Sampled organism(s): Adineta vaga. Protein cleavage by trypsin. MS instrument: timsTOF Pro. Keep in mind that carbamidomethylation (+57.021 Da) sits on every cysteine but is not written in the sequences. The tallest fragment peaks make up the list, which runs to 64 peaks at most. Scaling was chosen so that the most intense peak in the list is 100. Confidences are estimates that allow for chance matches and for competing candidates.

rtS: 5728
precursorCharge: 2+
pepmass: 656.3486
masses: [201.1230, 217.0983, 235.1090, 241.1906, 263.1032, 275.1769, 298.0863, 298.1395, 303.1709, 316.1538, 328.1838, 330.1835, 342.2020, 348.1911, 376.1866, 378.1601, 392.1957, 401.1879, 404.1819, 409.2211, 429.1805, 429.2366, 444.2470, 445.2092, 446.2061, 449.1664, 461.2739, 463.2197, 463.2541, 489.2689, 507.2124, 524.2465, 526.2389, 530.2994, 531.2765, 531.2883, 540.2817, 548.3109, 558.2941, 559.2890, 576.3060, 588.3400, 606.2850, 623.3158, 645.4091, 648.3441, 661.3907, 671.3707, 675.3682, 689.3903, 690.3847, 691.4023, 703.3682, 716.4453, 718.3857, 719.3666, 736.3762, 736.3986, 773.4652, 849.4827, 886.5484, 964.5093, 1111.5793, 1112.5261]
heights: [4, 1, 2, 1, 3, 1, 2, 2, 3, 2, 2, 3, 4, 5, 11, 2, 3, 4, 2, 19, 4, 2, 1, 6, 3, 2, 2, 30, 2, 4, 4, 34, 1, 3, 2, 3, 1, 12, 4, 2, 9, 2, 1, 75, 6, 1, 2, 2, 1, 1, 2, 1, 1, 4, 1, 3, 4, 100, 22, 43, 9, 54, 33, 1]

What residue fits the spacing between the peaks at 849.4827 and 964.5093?
The gap is 115.0266, which matches aspartate (D), residue mass 115.0269.

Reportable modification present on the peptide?
No modifications to list.

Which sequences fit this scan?
SLFDILVDYAR
Conf.: 99%
Alternatives: none close

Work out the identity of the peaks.
201.1230 b_2 | 235.1090 int(YA) | 263.1032 int(FD) | 330.1835 b_3-H2O | 342.2020 int(DIL) | 348.1911 b_3 | 376.1866 int(LFD) | 392.1957 y_3-NH3 | 409.2211 y_3 | 445.2092 b_4-H2O | 463.2197 b_4 | 489.2689 int(LFDI) | 524.2465 y_4 | 548.3109 a_5 | 558.2941 b_5-H2O | 576.3060 b_5 | 606.2850 y_5-NH3 | 623.3158 y_5 | 661.3907 a_6 | 671.3707 b_6-H2O | 689.3903 b_6 | 718.3857 y_6-H2O | 719.3666 y_6-NH3 | 736.3986 y_6 | 849.4827 y_7 | 964.5093 y_8 | 1111.5793 y_9

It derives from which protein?
RING-type domain-containing protein (XAT740_LOCUS2605, A0A813SD43, Adineta ricciae), residues 636 to 646; it is shared, with other genes numbering 2.

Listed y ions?
y3, y4, y5, y6, y7, y8 and y9.

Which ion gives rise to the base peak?
The peak at m/z 736.3986 is y_6: the last 6 residues (LVDYAR), charge 1+.